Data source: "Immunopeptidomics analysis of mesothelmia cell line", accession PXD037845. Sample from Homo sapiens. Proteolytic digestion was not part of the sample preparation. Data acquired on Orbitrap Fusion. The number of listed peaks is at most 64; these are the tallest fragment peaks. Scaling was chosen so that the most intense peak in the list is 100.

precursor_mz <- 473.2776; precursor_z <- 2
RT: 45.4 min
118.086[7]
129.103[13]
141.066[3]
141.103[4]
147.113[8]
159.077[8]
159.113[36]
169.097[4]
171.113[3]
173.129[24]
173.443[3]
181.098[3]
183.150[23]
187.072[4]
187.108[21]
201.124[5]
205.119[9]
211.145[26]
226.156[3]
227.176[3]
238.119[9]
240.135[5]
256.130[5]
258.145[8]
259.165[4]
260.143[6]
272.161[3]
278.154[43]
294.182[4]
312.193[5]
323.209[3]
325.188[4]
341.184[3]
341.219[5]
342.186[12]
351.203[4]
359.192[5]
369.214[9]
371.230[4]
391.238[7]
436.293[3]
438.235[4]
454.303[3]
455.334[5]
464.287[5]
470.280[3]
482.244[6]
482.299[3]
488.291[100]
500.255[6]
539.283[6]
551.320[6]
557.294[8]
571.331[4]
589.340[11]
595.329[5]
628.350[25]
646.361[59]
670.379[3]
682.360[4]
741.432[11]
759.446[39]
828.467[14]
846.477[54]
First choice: VSLGTPIMK
Assignment confidence: 99%
Modified residues: none
Elemental formula: C42H76N10O12S
Precursor mass error: +4.4 ppm
Intensity explained: 83%
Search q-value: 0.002
Stretches of unproven order: none
Explained peaks: 129.103 = y1-H2O | 141.066 = int GT-H2O | 147.113 = y1 | 159.077 = int GT | 159.113 = a2 | 169.097 = b2-H2O | 171.113 = int LG | 173.129 = int SL-CO | 183.150 = int PI-CO | 187.108 = b2 | 201.124 = int SL | 211.145 = int PI | 238.119 = int GTP-H2O | 240.135 = int SLG-H2O | 256.130 = int GTP | 258.145 = int SLG | 260.143 = y2-H2O | 272.161 = int LGT | 278.154 = y2 | 294.182 = int TPI-H2O | 312.193 = int TPI | 342.186 = int PIM | 359.192 = int SLGT | 369.214 = int LGTP | 391.238 = y3 | 470.280 = y4-H2O | 488.291 = y4 | 571.331 = y5-H2O | 589.340 = y5 | 628.350 = y6-H2O | 646.361 = y6 | 741.432 = y7-H2O | 759.446 = y7 | 828.467 = y8-H2O | 846.477 = y8